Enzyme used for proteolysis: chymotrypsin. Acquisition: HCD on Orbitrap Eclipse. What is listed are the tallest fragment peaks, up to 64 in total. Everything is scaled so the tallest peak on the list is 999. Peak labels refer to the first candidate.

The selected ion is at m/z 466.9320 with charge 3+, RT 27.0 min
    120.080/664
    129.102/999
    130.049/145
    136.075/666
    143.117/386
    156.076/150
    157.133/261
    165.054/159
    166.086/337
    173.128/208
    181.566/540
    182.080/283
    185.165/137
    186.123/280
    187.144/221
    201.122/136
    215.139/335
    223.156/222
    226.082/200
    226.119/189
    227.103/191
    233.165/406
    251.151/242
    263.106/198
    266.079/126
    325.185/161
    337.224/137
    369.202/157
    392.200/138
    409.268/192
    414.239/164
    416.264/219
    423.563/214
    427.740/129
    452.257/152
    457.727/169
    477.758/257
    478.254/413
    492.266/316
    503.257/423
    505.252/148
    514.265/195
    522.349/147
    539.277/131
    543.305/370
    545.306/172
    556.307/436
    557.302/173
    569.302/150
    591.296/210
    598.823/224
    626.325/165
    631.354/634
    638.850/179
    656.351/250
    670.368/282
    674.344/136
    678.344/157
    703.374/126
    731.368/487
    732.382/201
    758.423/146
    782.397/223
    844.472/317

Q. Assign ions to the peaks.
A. y3 416.264 | y4 545.306 | y5 674.344 | y6 731.368 | b7 2+ 427.740 | b8 2+ 492.266 | b9 2+ 556.307 | y8-H2O 2+ 478.254 | b3-NH3 409.268 | b4-NH3 522.349

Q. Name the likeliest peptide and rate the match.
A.
  RRLLEGEEQRL | 0.99

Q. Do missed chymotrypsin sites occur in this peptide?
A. Count: 2. Location: after L3 and L4.

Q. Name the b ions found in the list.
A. b7, b8 and b9.

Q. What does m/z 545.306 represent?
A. That peak, m/z 545.306, is y4: the last 4 residues (EQRL), charge 1+.

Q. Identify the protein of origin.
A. Keratin, type II cuticular Hb3 (KRT83, P78385), residues 412 to 422 (other genes whose proteins hold it: 2).